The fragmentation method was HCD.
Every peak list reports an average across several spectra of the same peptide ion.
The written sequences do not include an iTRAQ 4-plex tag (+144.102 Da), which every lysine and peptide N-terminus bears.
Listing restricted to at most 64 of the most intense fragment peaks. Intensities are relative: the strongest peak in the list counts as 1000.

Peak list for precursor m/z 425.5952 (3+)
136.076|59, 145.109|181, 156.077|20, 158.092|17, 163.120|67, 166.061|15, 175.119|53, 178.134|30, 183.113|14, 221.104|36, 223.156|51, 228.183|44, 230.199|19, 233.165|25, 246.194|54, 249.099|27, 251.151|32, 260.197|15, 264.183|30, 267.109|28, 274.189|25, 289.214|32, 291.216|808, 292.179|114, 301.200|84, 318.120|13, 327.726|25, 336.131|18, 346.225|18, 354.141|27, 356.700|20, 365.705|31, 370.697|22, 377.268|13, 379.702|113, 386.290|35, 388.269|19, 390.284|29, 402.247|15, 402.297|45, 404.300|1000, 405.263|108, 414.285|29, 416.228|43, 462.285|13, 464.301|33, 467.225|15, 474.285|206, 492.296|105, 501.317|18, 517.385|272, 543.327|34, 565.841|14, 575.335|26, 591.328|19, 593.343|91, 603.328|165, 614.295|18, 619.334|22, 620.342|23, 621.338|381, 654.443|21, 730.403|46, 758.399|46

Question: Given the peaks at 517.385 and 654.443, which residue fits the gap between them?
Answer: The residue mass of histidine (H) is 137.059, which matches the gap of 137.058.

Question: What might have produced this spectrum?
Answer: {"FLSEHILK": "very strong"}

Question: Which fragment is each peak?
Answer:
- whole tag, 145.109
- internal HI-CO, 223.156
- internal EH-H2O, 249.099
- internal HI, 251.151
- a1, 264.183
- internal EH, 267.109
- y1-NH3, 274.189
- y1, 291.216
- b1, 292.179
- y4^2, 327.726
- internal SEH-H2O, 336.131
- internal SEH, 354.141
- b5-H2O^2, 370.697
- a2, 377.268
- b5^2, 379.702
- y2-H2O, 386.290
- y2, 404.300
- b2, 405.263
- a3, 464.301
- internal LSEH, 467.225
- b3-H2O, 474.285
- b3, 492.296
- y3, 517.385
- a4, 593.343
- b4-H2O, 603.328
- b4, 621.338
- y4, 654.443
- a5, 730.403
- b5, 758.399

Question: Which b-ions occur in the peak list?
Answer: b1, b2, b3, b4 and b5.

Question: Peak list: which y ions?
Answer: y1, y2, y3 and y4.

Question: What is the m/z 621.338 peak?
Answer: You are looking at b4 at m/z 621.338, which corresponds to the first 4 residues (FLSE), charge 1+.